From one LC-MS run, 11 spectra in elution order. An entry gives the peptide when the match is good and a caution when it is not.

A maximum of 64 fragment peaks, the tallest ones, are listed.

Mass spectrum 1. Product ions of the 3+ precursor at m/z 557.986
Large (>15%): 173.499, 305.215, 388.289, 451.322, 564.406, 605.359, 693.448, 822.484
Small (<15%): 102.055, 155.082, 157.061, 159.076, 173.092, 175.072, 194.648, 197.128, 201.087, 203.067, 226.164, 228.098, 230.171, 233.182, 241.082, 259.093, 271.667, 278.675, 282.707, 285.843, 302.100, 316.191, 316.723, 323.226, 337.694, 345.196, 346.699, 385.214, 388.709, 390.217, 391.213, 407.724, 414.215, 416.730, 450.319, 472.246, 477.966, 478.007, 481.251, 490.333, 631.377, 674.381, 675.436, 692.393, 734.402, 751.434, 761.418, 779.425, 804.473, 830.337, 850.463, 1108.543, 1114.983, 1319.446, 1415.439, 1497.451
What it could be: {"K[TMTpro]GDSSAEELK[TMTpro]": "85%", "[TMTpro]-KGDSSAEELK[TMTpro]": "10%"}
The fragments leave the site open.
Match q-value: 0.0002; Order not shown by the fragments: K1-G2
Fragment annotation under the best match: 451.322 y1 | 564.406 y2 | 605.359 b3 | 693.448 y3 | 305.215 intact tag | 822.484 y4 | 259.093 int. EE | 850.463 b6 | 779.425 b5 | 201.087 int. AE | 416.730 b6-H2O 2+ | 241.082 int. EE-H2O | 173.092 int. AE-CO | 692.393 b4 | 761.418 b5-H2O | 674.381 b4-H2O | 102.055 immonium E | 159.076 int. SA | 481.251 b7-H2O 2+ | 675.436 y3-H2O | 157.061 int. SS-H2O | 346.699 b4 2+ | 175.072 int. SS | 804.473 y4-H2O | 390.217 b5 2+ | 1108.543 b8 | 282.707 y2 2+ | 337.694 b4-H2O 2+ | 490.333 b2 | 226.164 y1 2+ | 751.434 a5 | 203.067 int. DS

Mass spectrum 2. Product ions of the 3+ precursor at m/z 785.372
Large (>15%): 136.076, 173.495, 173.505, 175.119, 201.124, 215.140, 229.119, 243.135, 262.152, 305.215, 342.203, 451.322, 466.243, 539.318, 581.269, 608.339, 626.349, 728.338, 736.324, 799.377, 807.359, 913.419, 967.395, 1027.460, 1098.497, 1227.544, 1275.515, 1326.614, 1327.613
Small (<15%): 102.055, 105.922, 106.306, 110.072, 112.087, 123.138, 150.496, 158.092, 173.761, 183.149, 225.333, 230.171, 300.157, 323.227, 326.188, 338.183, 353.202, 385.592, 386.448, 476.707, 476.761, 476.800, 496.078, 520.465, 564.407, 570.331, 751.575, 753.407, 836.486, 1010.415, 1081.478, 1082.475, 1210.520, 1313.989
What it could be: {"[TMTpro]-AYSPLGGGAGSYC[Carbamidomethyl]ASSNADSR picked at isotope +2": "90%"}
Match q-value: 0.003; Order not shown by the fragments: A1-Y2, P4-L5, G6-Y12, S15-D19
Fragment annotation: 626.349 b3 | 262.152 y2 | 175.119 y1 | 967.395 y9 | 608.339 b3-H2O | 136.076 immonium Y | 736.324 y7 | 539.318 b2 | 807.359 y8 | 305.215 intact tag | 836.486 b5 | 158.092 y1-NH3 | 112.087 immonium R-NH3

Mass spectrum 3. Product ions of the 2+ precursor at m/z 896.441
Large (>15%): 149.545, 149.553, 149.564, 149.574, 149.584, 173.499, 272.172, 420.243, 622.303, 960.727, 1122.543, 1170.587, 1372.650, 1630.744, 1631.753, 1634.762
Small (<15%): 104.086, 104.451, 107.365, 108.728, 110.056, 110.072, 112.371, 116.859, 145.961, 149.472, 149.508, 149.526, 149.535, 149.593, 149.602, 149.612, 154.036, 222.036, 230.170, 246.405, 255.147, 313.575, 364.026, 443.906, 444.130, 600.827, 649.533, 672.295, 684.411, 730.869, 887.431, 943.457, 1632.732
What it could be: {"[TMTpro]-DSN[Deamidated]NLC[Carbamidomethyl]LHFNPR": "55%", "none of these": "45%"}
Fragment annotation: 1170.587 y9 | 1372.650 y11 | 622.303 b3 | 420.243 b1 | 272.172 y2 | 1122.543 b7 | 887.431 prec-H2O 2+ | 943.457 y7 | 110.072 immonium H | 255.147 y2-NH3

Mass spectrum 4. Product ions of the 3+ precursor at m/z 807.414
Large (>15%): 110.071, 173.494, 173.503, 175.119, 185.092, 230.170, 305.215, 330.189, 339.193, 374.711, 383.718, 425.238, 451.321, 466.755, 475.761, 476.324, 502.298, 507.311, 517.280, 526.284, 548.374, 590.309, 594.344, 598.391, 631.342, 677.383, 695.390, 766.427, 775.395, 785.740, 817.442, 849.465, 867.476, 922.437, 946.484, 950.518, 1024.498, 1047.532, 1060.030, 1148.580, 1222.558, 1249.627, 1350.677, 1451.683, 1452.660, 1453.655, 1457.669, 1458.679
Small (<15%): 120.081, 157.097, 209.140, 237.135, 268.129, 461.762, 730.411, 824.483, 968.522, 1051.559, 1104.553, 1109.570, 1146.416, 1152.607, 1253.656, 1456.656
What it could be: {"[TMTpro]-TTSTATTTTTTTESVEEVVR picked at isotope +1": "99%"}
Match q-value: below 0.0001; Order not shown by the fragments: T1-T2, E17-V19
Fragment annotation: 766.427 b5 | 817.442 y7 | 1047.532 y9 | 175.119 y1 | 1148.580 y10 | 695.390 b4 | 946.484 y8 | 867.476 b6 | 1249.627 y11 | 849.465 b6-H2O | 502.298 y4 | 305.215 intact tag | 677.383 b4-H2O | 631.342 y5 | 594.344 b3 | 507.311 b2 | 1350.677 y12 | 950.518 b7-H2O | 1152.607 b9-H2O | 730.411 y6 | 968.522 b7 | 1253.656 b10-H2O | 1051.559 b8-H2O

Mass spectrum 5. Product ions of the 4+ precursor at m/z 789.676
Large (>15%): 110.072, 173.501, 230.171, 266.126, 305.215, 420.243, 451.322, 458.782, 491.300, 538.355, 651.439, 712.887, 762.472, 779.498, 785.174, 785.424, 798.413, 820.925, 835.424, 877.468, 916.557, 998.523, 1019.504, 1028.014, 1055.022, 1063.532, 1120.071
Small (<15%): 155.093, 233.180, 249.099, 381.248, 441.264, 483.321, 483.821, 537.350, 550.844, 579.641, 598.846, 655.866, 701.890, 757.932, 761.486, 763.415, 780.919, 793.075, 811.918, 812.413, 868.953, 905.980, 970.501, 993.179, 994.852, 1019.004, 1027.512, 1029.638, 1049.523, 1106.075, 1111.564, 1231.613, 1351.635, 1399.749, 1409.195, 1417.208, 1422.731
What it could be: {"[TMTpro]-DK[TMTpro]ETNNNTDLGEDAIHQLSK[TMTpro] picked at isotope +1": "99%"}
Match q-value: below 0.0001; Order not shown by the fragments: K2-E3, T4-N5
Fragment annotation: 651.439 y3 | 538.355 y2 | 1028.014 b13 2+ | 820.925 b9 2+ | 1063.532 b14 2+ | 110.072 immonium H | 779.498 y4 | 458.782 y5 2+ | 1120.071 b15 2+ | 877.468 b10 2+ | 451.322 y1 | 916.557 y5 | 785.174 prec-NH3 4+ | 266.126 int. HQ | 785.424 prec-NH3 4+ isotope | 1019.504 b13-NH3 2+ | 762.472 y4-NH3 | 1055.022 b14-NH3 2+ | 712.887 b7 2+ | 491.300 b3 2+ | 305.215 intact tag | 420.243 b1 | 835.424 b17 3+ | 763.415 b8 2+ | 905.980 b11 2+ | 812.413 b9-NH3 2+ | 598.846 b5 2+ | 970.501 b12 2+ | 1111.564 b15-NH3 2+ | 655.866 b6 2+ | 1019.004 b13-H2O 2+ | 757.932 y11 2+ | 811.918 b9-H2O 2+ | 1029.638 y6 | 868.953 b10-NH3 2+ | 550.844 y7 2+ | 381.248 y4-H2O 2+ | 761.486 y4-H2O

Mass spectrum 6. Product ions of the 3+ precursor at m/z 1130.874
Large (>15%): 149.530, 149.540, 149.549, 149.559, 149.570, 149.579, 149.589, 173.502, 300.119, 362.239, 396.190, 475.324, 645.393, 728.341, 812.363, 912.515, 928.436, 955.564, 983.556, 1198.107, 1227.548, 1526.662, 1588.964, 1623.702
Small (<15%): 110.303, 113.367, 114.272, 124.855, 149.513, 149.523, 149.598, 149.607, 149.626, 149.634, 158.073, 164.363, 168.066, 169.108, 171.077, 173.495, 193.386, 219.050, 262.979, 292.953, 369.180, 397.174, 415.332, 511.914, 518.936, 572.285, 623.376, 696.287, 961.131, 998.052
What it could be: {"[TMTpro]-GLP[Oxidation]GPP[Oxidation]GAP[Oxidation]GPQGFQGPP[Oxidation]GEP[Oxidation]GEPGGSGPM[Oxidation]GPR": "35%", "none of these": "65%"}
Fragment annotation: 1227.548 y13 | 983.556 b8 | 928.436 y10 | 475.324 b2 | 812.363 y17 2+ | 362.239 b1 | 645.393 b4 | 1623.702 y17 | 912.515 b7 | 396.190 int. P[Oxidation]GPQ | 1526.662 y16 | 955.564 a8 | 300.119 int. P[Oxidation]GE | 397.174 int. PP[Oxidation]GE

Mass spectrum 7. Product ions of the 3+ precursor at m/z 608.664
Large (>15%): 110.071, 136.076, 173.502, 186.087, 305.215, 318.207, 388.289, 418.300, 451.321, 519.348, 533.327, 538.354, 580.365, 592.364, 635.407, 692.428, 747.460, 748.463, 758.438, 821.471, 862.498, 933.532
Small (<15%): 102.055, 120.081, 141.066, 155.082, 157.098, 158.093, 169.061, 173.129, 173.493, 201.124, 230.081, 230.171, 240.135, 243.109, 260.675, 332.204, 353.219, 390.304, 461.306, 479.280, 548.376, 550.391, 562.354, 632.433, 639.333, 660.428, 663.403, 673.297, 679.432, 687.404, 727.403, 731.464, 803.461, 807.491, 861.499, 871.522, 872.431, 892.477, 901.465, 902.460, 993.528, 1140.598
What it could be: {"NAGYGGLGLSIEGPSK[TMTpro]": "90%"}
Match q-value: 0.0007; Order not shown by the fragments: N1-A2, Y4-I11
Fragment annotation: 451.321 y1 | 538.354 y2 | 136.076 immonium Y | 635.407 y3 | 305.215 intact tag | 692.428 y4 | 186.087 b2 | 318.207 y3 2+ | 821.471 y5 | 243.109 b3 | 173.129 int. LS-CO | 158.093 a2 | 260.675 y2-H2O 2+ | 102.055 immonium E | 155.082 int. GP | 872.431 b10-H2O | 201.124 int. LS | 803.461 y5-H2O | 169.061 b2-NH3 | 673.297 b8-NH3

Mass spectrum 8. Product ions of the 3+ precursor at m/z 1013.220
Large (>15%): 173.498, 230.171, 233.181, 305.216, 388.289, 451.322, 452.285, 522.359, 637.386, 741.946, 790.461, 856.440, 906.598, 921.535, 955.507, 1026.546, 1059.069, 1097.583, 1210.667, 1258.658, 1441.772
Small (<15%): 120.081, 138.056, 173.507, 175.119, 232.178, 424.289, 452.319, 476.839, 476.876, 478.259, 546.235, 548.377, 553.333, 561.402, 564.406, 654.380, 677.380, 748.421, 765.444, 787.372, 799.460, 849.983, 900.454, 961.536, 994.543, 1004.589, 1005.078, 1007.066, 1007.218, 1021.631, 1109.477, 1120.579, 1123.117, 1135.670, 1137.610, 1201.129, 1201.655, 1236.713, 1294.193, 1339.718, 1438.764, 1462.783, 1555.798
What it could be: {"[TMTpro]-FTTSDVAAIETDK[TMTpro]EGVQN[Deamidated]AK[TMTpro]": "99%"}
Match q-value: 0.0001; Order not shown by the fragments: S4-D5, G15-V16
Fragment annotation: 522.359 y2 | 856.440 b5 | 451.322 y1 | 637.386 y3 | 1026.546 b7 | 305.216 intact tag | 1258.658 b18 2+ | 1097.583 b8 | 955.507 b6 | 741.946 y8 2+ | 452.285 b1 | 1210.667 b9 | 1059.069 b14 2+ | 921.535 y6 | 553.333 b2 | 424.289 a1 | 994.543 b13 2+ | 765.444 y4 | 677.380 int. DK[TMTpro]E | 748.421 y4-NH3 | 654.380 b3 | 1555.798 b12 | 1007.218 prec-H2O 3+ | 1339.718 b10 | 120.081 immonium F | 849.983 y10 2+ | 799.460 y9 2+

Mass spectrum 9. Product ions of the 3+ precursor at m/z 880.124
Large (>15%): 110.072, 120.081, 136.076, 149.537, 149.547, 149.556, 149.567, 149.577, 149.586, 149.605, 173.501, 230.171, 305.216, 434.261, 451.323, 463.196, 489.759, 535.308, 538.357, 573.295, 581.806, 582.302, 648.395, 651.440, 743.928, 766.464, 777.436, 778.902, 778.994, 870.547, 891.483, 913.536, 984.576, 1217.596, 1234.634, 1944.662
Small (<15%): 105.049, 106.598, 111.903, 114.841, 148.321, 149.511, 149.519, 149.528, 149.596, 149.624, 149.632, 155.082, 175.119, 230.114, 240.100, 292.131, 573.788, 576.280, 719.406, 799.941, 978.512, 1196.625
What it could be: {"[TMTpro]-Q[Deamidated]TIENSQGAYQEAFDISK[TMTpro]": "99%"}
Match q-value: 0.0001; Order not shown by the fragments: Q7-A9, Y10-E12
Fragment annotation: 451.323 y1 | 538.357 y2 | 777.436 b4 | 651.440 y3 | 136.076 immonium Y | 766.464 y4 | 1234.634 b9 | 120.081 immonium F | 648.395 b3 | 984.576 y6 | 535.308 b2 | 305.216 intact tag | 1217.596 b9-NH3 | 913.536 y5 | 891.483 b5 | 434.261 b1 | 978.512 b6 | 292.131 int. GAY

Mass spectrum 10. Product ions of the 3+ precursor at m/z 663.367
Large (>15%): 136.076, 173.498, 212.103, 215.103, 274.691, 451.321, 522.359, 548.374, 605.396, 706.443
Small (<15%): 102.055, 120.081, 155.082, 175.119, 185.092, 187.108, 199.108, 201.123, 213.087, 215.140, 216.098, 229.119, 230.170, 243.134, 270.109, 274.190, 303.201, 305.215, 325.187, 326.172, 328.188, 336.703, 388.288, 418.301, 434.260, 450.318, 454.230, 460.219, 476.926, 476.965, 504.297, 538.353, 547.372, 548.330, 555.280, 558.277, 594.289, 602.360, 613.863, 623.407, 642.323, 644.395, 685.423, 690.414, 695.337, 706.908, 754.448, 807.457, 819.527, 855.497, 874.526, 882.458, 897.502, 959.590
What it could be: {"VDIETPNLEGTLTGPK[TMTpro]": "99%"}
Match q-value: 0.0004; Order not shown by the fragments: V1-D2, E4-T5, P6-L8, E9-T11
Fragment annotation: 451.321 y1 | 548.374 y2 | 274.691 y2 2+ | 605.396 y3 | 706.443 y4 | 212.103 int. PN | 215.103 b2 | 325.187 int. PNL | 303.201 y3 2+ | 454.230 int. PNLE | 305.215 intact tag | 201.123 int. DI-CO | 243.134 int. IE | 328.188 b3 | 229.119 int. DI | 187.108 a2 | 959.590 y7-H2O | 882.458 b8 | 215.140 int. TL | 102.055 immonium E | 199.108 int. TP | 558.277 b5 | 155.082 int. GP | 706.908 y11-H2O 2+ | 819.527 y5

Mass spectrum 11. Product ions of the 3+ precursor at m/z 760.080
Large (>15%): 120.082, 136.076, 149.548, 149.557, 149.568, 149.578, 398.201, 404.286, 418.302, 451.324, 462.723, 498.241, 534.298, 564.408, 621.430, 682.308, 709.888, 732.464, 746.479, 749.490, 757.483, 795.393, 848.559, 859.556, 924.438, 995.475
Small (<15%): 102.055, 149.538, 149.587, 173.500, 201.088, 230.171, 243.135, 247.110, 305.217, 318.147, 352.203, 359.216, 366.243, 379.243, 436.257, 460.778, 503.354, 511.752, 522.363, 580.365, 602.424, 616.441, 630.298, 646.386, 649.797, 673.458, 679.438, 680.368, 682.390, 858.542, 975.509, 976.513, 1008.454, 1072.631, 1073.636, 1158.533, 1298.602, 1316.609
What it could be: {"[TMTpro]-LPLEYM[Oxidation]AIC[Carbamidomethyl]ALC[Carbamidomethyl]AK[TMTpro] picked at isotope +1": "60%", "none of these": "40%"}
Fragment annotation: 451.324 y1 | 136.076 immonium Y | 757.483 b4 | 418.302 b1 | 305.217 intact tag | 682.390 y3 | 102.055 immonium E | 522.363 y2

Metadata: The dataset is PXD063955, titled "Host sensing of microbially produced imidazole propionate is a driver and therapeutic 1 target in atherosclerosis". The sample was taken from Mus musculus. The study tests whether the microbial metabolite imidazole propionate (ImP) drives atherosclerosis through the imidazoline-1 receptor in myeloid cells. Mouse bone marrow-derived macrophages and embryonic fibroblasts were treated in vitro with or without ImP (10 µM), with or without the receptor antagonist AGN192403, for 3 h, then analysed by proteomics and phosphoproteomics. Digestion was done with trypsin. Tandem mass spectra were obtained on Orbitrap Fusion by means of HCD fragmentation.